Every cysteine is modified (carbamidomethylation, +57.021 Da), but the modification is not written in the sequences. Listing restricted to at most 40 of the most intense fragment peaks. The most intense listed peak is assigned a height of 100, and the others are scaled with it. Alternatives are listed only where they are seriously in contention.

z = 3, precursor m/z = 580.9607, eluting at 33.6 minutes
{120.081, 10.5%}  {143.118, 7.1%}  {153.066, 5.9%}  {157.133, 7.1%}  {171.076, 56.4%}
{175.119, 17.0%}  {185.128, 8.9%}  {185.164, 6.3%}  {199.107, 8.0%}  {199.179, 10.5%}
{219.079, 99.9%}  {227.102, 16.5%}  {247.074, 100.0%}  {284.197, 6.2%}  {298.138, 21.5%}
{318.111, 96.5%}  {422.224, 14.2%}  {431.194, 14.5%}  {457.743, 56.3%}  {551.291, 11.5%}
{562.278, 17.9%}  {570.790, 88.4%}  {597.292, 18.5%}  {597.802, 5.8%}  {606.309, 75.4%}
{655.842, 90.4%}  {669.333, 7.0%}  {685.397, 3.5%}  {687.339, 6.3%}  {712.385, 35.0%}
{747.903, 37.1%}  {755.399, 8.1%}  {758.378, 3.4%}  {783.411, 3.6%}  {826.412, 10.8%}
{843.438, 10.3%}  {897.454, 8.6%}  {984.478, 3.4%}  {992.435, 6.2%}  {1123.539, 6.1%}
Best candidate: DMALVAPEAPSEQARR
Confidence: 0.99
Mods: none; Mass error: -1.3 ppm; Share of listed intensity explained: 84%; Bonds covered: 8 of 15; Protein match: Ubiquitin carboxyl-terminal hydrolase MINDY-3 (MINDY3, Q9H8M7); Residues: 295-310; Taxon: Homo sapiens; Order taken from the database: D1-M2, P7-E8, P10-R15
Fragment ions:
247.07	b2
219.08	a2
318.11	b3
655.84	y12(2+)
570.79	y10(2+)
606.31	y11(2+)
457.74	y8(2+)
747.90	y14(2+)
712.39	y13(2+)
298.14	internal APE
562.28	y10-17(2+)
175.12	y1
227.10	internal PE
431.19	b4
422.22	y7(2+)
826.41	y7-17
843.44	y7
185.13	internal AL
897.45	y8-17
199.11	internal PE-28
157.13	internal AL-28
669.33	internal PSEQAR
284.20	internal ALV
1123.54	y10-17

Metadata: The sample was sourced from Homo sapiens. Protease used: trypsin. Fragmented by HCD.